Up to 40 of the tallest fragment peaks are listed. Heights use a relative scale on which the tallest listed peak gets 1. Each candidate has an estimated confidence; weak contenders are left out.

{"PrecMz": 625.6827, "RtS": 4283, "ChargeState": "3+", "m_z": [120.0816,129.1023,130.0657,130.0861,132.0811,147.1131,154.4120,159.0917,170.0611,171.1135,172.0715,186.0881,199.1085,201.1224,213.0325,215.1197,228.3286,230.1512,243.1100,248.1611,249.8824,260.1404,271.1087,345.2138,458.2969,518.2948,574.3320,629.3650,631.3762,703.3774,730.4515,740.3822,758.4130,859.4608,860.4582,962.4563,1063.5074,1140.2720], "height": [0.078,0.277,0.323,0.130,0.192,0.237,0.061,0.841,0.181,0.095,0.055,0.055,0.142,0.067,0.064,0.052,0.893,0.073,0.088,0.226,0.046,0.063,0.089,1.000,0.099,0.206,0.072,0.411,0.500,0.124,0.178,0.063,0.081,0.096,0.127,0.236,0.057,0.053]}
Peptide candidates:
1. KVAAGFELSNQVIGNVTK (0.90)
Modified residues: none
Chemical formula: C83H139N23O26
Backbone bonds with an ion: 7 of 17
Neutral mass: 1874.026 Da
Explained peaks: y6 631.3762, y1-H2O 129.1023, y1 147.1131, y2 248.1611, y5 518.2948, y7 730.4515, y1-NH3 130.0861, b7 703.3774, imm. F 120.0816, y2-H2O 230.1512, b6 574.3320

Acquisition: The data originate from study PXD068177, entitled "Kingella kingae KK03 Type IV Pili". The analysed material came from Kingella kingae PYKK081. The sample: strain: KK03; genotype: wild type; material: purified type IV pili; medium: chocolate agar. Enzymatic digestion was performed using trypsin. These spectra were measured on Orbitrap Exploris 480.